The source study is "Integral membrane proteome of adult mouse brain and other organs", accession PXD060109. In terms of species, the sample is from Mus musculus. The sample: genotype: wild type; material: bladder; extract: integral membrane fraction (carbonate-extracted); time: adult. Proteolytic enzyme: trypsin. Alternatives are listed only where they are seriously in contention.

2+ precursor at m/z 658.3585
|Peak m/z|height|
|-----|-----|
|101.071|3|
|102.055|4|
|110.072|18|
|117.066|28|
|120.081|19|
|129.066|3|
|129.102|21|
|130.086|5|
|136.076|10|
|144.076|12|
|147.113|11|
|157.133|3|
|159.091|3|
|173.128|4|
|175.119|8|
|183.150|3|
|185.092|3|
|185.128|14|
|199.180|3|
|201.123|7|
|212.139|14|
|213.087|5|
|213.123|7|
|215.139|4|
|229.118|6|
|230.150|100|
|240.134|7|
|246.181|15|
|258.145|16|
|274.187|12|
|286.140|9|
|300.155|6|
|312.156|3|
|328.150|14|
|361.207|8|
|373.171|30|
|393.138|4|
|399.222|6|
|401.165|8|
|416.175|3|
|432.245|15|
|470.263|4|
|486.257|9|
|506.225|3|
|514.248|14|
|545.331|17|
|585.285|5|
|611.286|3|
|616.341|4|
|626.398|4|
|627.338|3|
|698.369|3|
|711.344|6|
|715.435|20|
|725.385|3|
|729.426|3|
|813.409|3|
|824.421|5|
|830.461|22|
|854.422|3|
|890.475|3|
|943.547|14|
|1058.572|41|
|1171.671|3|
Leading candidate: (+57.02)-SLDLDGIIADVK [leaning, 65%]
Neutral mass: 1314.702 Da
Matched peaks: 230.150 -> a2+, 1058.572 -> y10+, 373.171 -> b3+, 117.066 -> a1+, 830.461 -> y8+, 129.102 -> y1-H2O+, 715.435 -> y7+, 545.331 -> y5+, 258.145 -> b2+, 432.245 -> y4+, 246.181 -> y2+, 185.128 -> int. IA, 943.547 -> y9+, 147.113 -> y1+, 486.257 -> b4+, 286.140 -> int. LDG, 361.207 -> y3+, 401.165 -> int. DLDG, 201.123 -> int. LD-CO, 240.134 -> b2-H2O+, 300.155 -> int. IAD, 229.118 -> int. LD, 399.222 -> int. LDGI, 130.086 -> y1-NH3+, 157.133 -> int. IA-CO